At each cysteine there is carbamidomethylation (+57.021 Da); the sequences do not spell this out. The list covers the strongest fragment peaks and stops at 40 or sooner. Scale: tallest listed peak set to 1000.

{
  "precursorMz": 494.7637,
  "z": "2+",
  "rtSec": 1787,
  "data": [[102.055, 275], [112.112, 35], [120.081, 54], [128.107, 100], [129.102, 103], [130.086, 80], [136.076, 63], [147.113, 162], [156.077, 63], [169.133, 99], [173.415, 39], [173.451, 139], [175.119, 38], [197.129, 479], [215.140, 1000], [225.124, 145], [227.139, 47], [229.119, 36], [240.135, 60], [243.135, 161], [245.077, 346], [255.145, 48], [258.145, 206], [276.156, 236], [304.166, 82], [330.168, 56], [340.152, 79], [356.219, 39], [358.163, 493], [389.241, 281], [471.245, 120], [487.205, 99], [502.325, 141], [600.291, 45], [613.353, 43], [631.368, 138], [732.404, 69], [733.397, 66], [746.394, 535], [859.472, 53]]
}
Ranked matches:
- [Acetyl]-SLDEILEK (prob. 90%)
Share of listed intensity explained: 77%; Backbone bonds with an ion: 7 of 7; Source protein: DNA-directed RNA polymerase subunit alpha (rpoA, Q8RE44); Position in protein: 304-311; Protein's organism: Fusobacterium nucleatum; Precursor neutral mass: 987.513 Da; Stretches of unproven order: none
Ion assignments:
215.140 → a(2)
746.394 → y(6)
358.163 → b(3)
245.077 → internal DE
389.241 → y(3)
102.055 → a(1)
276.156 → y(2)
258.145 → y(2)-H2O
147.113 → y(1)
243.135 → b(2)
225.124 → b(2)-H2O
502.325 → y(4)
631.368 → y(5)
471.245 → internal LDEI
129.102 → y(1)-H2O
487.205 → b(4)
130.086 → y(1)-NH3
340.152 → b(3)-H2O
330.168 → a(3)
859.472 → y(7)
600.291 → b(5)
613.353 → y(5)-H2O
356.219 → internal EIL
229.119 → internal LD

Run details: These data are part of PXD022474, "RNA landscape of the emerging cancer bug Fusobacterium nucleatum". Sampled organism(s): Fusobacterium nucleatum subsp. nucleatum ATCC 23726. Recorded for this sample: strain: ATCC 23726. Proteins were subjected to digestion with trypsin. How were the spectra acquired? On Orbitrap Fusion, using HCD.